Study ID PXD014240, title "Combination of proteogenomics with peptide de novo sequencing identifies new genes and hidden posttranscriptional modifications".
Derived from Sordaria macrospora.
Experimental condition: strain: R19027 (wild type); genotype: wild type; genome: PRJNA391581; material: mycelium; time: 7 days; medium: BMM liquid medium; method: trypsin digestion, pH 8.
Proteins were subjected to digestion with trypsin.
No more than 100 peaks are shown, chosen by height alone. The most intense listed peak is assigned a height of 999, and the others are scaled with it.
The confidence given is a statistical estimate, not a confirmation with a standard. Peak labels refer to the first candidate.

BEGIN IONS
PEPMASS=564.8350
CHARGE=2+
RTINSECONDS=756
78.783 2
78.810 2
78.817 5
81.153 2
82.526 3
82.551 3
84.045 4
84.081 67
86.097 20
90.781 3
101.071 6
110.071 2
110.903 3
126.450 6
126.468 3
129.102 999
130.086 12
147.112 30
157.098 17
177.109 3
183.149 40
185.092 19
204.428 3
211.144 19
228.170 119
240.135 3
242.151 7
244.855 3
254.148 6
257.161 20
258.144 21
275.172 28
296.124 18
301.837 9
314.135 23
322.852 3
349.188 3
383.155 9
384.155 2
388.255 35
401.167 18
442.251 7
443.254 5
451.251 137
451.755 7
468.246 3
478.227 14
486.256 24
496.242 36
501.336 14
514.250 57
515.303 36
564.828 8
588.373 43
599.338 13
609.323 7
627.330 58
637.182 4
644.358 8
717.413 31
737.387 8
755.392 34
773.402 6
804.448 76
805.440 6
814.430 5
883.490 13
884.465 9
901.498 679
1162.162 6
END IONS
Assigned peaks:
y1-H2O 129.102
y8 901.498
y8²⁺ 451.251
b2 228.170
y7 804.448
Imm-K-NH3 84.081
internal PSESLI 627.330
internal PSESL 514.250
y5 588.373
y9²⁺ 515.303
y3 388.255
y6 717.413
y1 147.112
y2 275.172
internal PSE 314.135
y2-NH3 258.144
y2-H2O 257.161
Imm-L/I 86.097
internal PS 185.092
b2-NH3 211.144
internal PSE-H2O 296.124
internal PSES 401.167
internal PS-CO 157.098
y4 501.336
y8-H2O 883.490
y1-NH3 130.086
y8-NH3 884.465
internal IQ 242.151
y8-H2O²⁺ 442.251
y8²⁺ 13C 451.755
Imm-Q 101.071
Imm-E-H2O 84.045
ID: VKPSESLIQK
Chance of being right: 99%
Other possibilities: none in contention
Molecular formula: C50H89N13O16 | Calculated monoisotopic mass: 1127.6550 Da | Bond coverage: 9 of 9 | Protein: Rhodanese domain-containing protein (SMACR_07393, A0A8S8ZGU9) | Species: Sordaria macrospora | Residues the ladder does not order: none